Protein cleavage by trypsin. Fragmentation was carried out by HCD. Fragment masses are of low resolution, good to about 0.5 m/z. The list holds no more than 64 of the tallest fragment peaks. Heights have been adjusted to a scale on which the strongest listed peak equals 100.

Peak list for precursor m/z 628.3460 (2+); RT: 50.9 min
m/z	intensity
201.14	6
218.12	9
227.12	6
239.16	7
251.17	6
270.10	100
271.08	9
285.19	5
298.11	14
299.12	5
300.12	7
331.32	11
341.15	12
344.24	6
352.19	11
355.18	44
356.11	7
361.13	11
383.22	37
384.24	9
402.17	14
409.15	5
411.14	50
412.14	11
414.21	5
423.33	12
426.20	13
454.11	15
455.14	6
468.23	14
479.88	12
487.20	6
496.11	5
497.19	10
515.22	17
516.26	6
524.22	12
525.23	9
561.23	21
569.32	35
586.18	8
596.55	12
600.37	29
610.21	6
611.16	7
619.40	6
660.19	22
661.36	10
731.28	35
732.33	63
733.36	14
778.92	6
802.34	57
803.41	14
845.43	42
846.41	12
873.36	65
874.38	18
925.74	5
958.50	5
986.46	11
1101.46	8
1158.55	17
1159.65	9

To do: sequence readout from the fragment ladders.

Converting the precursor at m/z 628.3460 (2+) to neutral mass gives 1254.677 Da.

y series | from C-terminus | start H2O + H+ (19.018):
y2 218.12: +199.10 = a gap that could be A + K/Q
y3 331.32: +113.20 = L/I
y4 468.23: +136.91 = H
y5 569.32: +101.09 = T
y6 732.33: +163.01 = Y
y7 845.43: +113.10 = L/I
y8 958.50: +113.07 = L/I
Mass difference, last y ion to MH+: 297.18 = a gap that could be C(+57.02) + H

b series from the N-terminal end, starting value H+ (1.007):
b2 298.11: +297.10 = a gap that could be C(+57.02) + H
b3 411.14: +113.03 = L/I
b4 524.22: +113.08 = L/I

From these steps alone: {297.10}LLYTHL{199.10}. Each L may be isoleucine.

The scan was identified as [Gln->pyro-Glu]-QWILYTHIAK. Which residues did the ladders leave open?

297.10 = [Gln->pyro-Glu]-QW (calculated 297.111)
199.10 = AK (calculated 199.132)
The peptide's calculated mass is 1254.676 Da.

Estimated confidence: 0.99
Ions assigned: y2 +AK at 218.12; y3 +I at 331.32; y4 +H at 468.23; y5 +T at 569.32; y5^2 at 285.19; y6 +Y at 732.33; y7 +L at 845.43; y7^2 at 423.33; y8 +I at 958.50; y8^2 at 479.88; b2 +[Gln->pyro-Glu]-QW at 298.11; b3 +I at 411.14; b4 +L at 524.22; y2-NH3 at 201.14; y7-H2O^2 at 414.21; a2 at 270.10; a3 at 383.22; a4 at 496.11; precursor-H2O^2 at 619.40; b3 13C at 412.14; y6 13C at 733.36; y7 13C at 846.41